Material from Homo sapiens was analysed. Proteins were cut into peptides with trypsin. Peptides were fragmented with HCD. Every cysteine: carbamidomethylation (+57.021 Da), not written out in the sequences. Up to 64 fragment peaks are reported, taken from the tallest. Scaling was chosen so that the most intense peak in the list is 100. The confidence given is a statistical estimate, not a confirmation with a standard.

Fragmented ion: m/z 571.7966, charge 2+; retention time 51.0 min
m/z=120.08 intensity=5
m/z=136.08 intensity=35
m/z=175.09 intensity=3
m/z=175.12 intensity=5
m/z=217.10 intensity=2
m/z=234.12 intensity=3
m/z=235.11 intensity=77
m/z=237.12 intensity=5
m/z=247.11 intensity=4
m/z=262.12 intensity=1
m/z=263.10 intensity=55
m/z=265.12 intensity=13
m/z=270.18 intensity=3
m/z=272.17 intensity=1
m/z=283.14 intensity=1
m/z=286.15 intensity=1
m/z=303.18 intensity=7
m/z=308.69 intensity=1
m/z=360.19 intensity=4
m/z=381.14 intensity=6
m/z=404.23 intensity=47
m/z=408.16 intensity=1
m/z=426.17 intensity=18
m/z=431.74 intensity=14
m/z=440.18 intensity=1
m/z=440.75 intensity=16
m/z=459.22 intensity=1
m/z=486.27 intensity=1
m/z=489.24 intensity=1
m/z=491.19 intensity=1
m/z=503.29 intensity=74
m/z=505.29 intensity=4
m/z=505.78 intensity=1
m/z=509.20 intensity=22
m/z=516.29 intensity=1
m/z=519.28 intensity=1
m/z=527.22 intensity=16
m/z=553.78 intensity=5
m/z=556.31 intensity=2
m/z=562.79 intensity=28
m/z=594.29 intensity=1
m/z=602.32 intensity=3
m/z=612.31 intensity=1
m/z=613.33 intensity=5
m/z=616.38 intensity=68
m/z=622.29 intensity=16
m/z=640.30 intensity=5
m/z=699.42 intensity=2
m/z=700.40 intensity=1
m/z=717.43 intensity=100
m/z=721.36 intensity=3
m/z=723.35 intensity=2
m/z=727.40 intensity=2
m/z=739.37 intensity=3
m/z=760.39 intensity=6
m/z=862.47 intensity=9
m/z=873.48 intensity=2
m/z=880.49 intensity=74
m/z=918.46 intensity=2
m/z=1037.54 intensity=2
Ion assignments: 175.12 -> y1 | 303.18 -> y2 | 404.23 -> y3 | 503.29 -> y4 | 616.38 -> y5 | 308.69 -> y5(2+) | 717.43 -> y6 | 880.49 -> y7 | 440.75 -> y7(2+) | 263.10 -> b2 | 426.17 -> b3 | 527.22 -> b4 | 640.30 -> b5 | 739.37 -> b6 | 286.15 -> y2-NH3 | 486.27 -> y4-NH3 | 699.42 -> y6-H2O | 700.40 -> y6-NH3 | 862.47 -> y7-H2O | 431.74 -> y7-H2O(2+) | 408.16 -> b3-H2O | 509.20 -> b4-H2O | 622.29 -> b5-H2O | 721.36 -> b6-H2O | 235.11 -> a2 | 612.31 -> a5 | 562.79 -> precursor-H2O(2+) | 237.12 -> int(YT-CO) | 247.11 -> int(YT-H2O) | 265.12 -> int(YT) | 120.08 -> immonium F | 136.08 -> immonium Y
Interpretation: N(+0.98)FYTLVTQR
Estimated confidence: 0.99
Mods: deamidation on N1 | Monoisotopic mass: 1141.5768 Da | Error: +1.6 ppm | Share of listed intensity explained: 91% | Bond coverage: 7 of 8 | Precursor neutral mass: 1141.579 Da | Residues the ladder does not order: N1-F2